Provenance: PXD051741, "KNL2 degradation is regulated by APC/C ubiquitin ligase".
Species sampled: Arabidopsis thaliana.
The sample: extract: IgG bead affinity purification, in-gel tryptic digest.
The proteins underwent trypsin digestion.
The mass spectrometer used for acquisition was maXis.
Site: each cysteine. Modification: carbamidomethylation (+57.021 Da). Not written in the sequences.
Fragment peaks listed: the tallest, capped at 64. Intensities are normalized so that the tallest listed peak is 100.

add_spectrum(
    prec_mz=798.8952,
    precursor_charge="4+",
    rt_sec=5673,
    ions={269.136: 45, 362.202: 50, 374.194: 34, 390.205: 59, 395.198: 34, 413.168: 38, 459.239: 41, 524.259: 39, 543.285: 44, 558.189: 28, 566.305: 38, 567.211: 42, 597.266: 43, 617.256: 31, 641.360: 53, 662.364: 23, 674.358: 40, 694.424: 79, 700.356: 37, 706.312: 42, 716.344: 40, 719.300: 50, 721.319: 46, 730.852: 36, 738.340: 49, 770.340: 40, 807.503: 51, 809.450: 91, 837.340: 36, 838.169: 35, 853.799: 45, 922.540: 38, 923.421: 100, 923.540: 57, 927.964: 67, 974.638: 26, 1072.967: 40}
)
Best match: LDPLAEAVLLSDLDQDTVDFVANFDNSQK [60%] or other [40%]
Measured neutral mass: 3191.552 Da
Ions assigned: {"y3": 362.202, "y6": 738.340, "y8": 923.421, "b8": 809.450, "b9": 922.540, "y6-NH3": 721.319}